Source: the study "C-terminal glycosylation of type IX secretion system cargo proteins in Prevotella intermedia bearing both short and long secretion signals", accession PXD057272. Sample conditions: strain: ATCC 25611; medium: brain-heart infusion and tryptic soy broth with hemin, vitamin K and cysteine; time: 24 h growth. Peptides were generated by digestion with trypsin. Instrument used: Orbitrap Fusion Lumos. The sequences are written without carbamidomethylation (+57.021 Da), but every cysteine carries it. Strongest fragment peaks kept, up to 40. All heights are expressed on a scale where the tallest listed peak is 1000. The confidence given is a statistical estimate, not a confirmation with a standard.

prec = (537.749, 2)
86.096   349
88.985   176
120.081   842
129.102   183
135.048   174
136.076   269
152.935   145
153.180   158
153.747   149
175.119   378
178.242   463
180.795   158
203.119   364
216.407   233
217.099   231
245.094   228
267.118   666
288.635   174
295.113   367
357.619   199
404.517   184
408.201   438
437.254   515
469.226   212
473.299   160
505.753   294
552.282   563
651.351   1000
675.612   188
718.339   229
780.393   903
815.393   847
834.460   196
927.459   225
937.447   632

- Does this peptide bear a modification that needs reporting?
  Yes, specifically oxidation on M1.

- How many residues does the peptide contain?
  It contains 8 residues.

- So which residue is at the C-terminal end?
  It is arginine (R).

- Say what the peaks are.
  120.081 immonium F
136.076 immonium Y
175.119 y1
267.118 a2
295.113 b2
437.254 y3
505.753 prec-CH4SO(2+)
552.282 y4
651.351 y5
780.393 y6
927.459 y7

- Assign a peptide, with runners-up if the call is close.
  M(+15.99)FEVDYVR
Assignment confidence: 0.99

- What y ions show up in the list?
  y1, y3, y4, y5, y6 and y7.